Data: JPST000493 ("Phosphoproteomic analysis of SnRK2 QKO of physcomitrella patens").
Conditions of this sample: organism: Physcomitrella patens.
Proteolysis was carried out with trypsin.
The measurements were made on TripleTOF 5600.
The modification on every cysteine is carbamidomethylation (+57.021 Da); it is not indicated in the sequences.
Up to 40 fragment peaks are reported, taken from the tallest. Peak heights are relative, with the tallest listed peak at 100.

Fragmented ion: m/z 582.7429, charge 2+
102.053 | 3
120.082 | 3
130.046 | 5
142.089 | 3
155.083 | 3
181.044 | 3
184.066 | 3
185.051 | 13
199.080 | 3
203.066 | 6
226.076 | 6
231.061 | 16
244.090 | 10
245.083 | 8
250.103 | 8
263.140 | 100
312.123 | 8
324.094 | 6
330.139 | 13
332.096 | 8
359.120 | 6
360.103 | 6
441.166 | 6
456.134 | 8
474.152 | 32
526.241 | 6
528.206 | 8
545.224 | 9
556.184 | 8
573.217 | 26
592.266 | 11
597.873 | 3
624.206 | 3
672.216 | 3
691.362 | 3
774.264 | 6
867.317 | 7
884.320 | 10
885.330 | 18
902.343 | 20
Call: DDENVNSQPF 0.98
Chemical formula: C48H69N13O21
Mass error: -1.6 ppm
Backbone bonds with an ion: 5 of 9
Residues whose order the peaks leave open: N6-Q8, P9-F10
Explained peaks:
| m/z | ion |
|---|---|
| 120.08 | immonium F |
| 203.07 | a2 |
| 231.06 | b2 |
| 263.14 | y2 |
| 330.14 | internal NSQ |
| 359.12 | internal DEN |
| 360.10 | b3 |
| 456.13 | b4-H2O |
| 474.15 | b4 |
| 545.22 | a5 |
| 556.18 | b5-NH3 |
| 573.22 | b5 |
| 592.27 | y5 |
| 885.33 | b8-NH3 |
| 902.34 | b8 |